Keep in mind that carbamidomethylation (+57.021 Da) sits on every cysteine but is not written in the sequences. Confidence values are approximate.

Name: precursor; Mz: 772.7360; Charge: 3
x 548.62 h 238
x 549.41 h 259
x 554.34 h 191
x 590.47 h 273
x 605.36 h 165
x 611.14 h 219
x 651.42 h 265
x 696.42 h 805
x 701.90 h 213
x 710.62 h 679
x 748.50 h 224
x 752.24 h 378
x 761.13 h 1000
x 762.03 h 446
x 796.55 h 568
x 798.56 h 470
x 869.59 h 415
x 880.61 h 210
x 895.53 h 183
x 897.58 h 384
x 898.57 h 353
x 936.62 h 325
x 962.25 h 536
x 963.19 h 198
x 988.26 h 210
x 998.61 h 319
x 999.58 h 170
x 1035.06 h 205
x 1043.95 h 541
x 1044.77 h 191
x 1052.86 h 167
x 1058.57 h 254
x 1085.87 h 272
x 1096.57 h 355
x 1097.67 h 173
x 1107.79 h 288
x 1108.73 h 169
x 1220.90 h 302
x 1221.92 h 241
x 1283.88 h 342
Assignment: VLLENNITPIICCGETLQTK [high]
Calculated mass: 2315.1865 Da; Precursor mass error: -0.1 ppm; Explained intensity: 51%; Bond coverage: 9 of 19; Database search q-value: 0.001
Ions assigned: 590.47: y5, 936.62: y8, 1096.57: y9, 605.36: y10(2+), 710.62: y12(2+), 761.13: y13(2+), 1052.86: y18(2+), 796.55: b7, 897.58: b8, 1107.79: b10, 554.34: b10(2+), 1220.90: b11, 611.14: b11(2+), 1035.06: b18(2+), 1085.87: b19(2+), 880.61: b8-NH3, 962.25: b17-H2O(2+), 1097.67: y9 13C, 1108.73: b10 13C, 1221.92: b11 13C

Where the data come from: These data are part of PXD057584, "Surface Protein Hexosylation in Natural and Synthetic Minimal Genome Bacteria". Species listed for the study: Mycoplasmoides genitalium G37 and Mycoplasma mycoides subsp. capri str. GM12. The sample: strain: JCVI-Syn3A; material: membrane-enriched cell fraction; genotype: synthetic minimal genome; medium: SP4 medium with 3 mg/mL maltose; time: stationary phase; extract: trypsin/Lys-C digest, C18 cleanup. Proteins were proteolysed with trypsin. MS instrument: LTQ Orbitrap Velos Pro. Expect fragment mass errors of up to 0.5 m/z.